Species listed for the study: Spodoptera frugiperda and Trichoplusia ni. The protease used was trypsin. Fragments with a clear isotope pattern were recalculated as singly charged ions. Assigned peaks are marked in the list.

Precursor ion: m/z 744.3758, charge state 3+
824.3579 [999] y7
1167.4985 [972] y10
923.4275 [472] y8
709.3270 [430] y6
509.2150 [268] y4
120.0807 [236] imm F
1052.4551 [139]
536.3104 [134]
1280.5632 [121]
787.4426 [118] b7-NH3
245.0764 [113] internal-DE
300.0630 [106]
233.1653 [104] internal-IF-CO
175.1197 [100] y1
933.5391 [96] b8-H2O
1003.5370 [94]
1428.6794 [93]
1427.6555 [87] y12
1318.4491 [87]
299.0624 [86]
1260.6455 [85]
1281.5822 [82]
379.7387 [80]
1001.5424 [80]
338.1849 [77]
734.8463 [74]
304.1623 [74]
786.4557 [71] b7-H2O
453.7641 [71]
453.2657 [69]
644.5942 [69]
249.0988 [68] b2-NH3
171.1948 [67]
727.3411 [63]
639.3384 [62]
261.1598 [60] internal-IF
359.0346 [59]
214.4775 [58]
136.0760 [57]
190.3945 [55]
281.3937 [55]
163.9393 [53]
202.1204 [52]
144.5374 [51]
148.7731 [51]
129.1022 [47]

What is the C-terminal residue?
R (arginine).

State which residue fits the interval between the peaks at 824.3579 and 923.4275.
With a residue mass of 99.0684, valine (V) matches the gap of 99.0696.

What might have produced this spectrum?
QHKPSIIFIDEVDSLC[+57.0215]SSR 99%

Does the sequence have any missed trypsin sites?
Missed sites: 0.

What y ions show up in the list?
y1, y4, y6, y7, y8, y10 and y12.

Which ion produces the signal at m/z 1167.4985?
m/z 1167.4985 is y10: the last 10 residues (DEVDSLCSSR), charge 1+.

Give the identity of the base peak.
The annotation at m/z 824.3579 is y7, which stands for the last 7 residues (DSLCSSR), charge 1+.